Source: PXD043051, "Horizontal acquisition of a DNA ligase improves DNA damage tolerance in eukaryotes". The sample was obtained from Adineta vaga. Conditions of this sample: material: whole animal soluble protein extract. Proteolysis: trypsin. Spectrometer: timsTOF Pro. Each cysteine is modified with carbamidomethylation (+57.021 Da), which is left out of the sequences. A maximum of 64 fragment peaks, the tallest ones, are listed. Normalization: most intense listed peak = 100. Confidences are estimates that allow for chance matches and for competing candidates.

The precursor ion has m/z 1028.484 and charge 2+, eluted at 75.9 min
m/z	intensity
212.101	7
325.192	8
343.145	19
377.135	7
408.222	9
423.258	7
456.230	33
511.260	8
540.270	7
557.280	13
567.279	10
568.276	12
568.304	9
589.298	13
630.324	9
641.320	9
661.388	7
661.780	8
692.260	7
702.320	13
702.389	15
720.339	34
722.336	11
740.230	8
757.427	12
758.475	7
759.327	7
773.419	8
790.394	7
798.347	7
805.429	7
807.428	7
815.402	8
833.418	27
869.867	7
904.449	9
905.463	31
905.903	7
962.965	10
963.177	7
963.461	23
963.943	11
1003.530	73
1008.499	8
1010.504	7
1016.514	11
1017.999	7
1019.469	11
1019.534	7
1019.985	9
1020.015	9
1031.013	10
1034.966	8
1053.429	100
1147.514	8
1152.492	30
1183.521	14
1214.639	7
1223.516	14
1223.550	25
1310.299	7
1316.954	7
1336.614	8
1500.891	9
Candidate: MPNLTYLAVPNCDGFTDK (0.99)
Modifications: only the fixed ones
Chemical formula: C90H138N22O29S2
Matched intensity: 58%
Backbone bonds with an ion: 10 of 17
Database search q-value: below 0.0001
Protein: F-box domain-containing protein (EDS130_LOCUS11978, A0A814LRL1)
Protein positions: 339-356
Observed mass: 2054.953 Da
Order not shown by the fragments: P2-N3, P10-N11, C12-D13, G14-K18
Peak identities: y9 (1053.429) | b9 (1003.530) | b6 (720.339) | b4 (456.230) | y10 (1152.492) | b7 (833.418) | y11 (1223.550) | y17^2+i (963.461) | b3 (343.145) | int(PNLTYL) (702.389) | int(PNLTY) (589.298) | b5 (557.280) | b6-18 (702.320) | p-18^2 (1019.469) | y17^2 (962.965) | y5 (567.279) | p-17^2 (1019.985) | b8 (904.449) | y12 (1336.614) | b7-18 (815.402) | y16-17^2 (905.903) | a7 (805.429) | b11 (1214.639)